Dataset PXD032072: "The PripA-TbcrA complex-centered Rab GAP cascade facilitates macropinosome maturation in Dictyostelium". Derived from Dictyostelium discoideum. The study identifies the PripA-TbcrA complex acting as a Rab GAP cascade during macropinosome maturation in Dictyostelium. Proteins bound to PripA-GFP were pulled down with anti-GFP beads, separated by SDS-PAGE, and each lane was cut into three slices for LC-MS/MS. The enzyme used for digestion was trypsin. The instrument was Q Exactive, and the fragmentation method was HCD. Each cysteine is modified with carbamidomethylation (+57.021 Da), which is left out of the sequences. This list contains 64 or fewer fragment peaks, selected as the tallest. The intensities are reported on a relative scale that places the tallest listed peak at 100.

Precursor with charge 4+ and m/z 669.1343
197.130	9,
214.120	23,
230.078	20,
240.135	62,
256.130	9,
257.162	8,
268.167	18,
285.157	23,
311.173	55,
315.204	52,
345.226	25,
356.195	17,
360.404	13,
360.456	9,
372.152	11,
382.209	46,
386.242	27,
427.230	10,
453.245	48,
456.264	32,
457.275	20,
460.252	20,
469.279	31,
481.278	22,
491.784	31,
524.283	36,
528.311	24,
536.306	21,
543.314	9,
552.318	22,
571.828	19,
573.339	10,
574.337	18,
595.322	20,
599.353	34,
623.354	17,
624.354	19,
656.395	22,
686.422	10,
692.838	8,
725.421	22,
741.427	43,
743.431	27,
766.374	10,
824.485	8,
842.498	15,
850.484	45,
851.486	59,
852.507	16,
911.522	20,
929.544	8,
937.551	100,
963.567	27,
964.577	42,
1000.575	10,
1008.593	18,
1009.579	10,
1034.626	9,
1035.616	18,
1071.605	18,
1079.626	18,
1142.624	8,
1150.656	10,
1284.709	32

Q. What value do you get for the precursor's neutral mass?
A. It is 2672.508 Da, since (m/z − 1.00728) × 4 gives that value.

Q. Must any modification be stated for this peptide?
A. The answer is no.

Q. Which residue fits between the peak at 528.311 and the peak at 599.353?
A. The residue matching the gap of 71.042 is alanine (A), residue mass 71.037.

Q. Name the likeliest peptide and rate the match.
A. KVDSILSVSAAAAAPAAAAAPVAAAAAAPAK
Confidence: 0.99

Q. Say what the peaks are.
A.
197.13	int PV
214.12	int AAA
240.14	int AAP
268.17	int APV
285.16	int AAAA
311.17	int AAAP
315.20	y3
382.21	int PAAAA
386.24	y4
453.25	int PAAAAA
456.26	b9-18(2+)
457.28	y5
469.28	y11(2+)
481.28	int PVAAAA
491.78	b10-18(2+)
528.31	y6
536.31	b11(2+)
543.31	b5
571.83	b12(2+)
599.35	y7
656.40	b6
725.42	b7-18
741.43	y9
743.43	b7
824.49	b8-18
842.50	b8
911.52	b9-18
929.54	b9
937.55	y11
1000.58	b10
1008.59	y12
1071.61	b11
1079.63	y13
1142.62	b12
1150.66	y14
1284.71	b14

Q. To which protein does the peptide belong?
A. 60S acidic ribosomal protein P1 beta (rplp1B, Q54JK3), residues 50 to 80.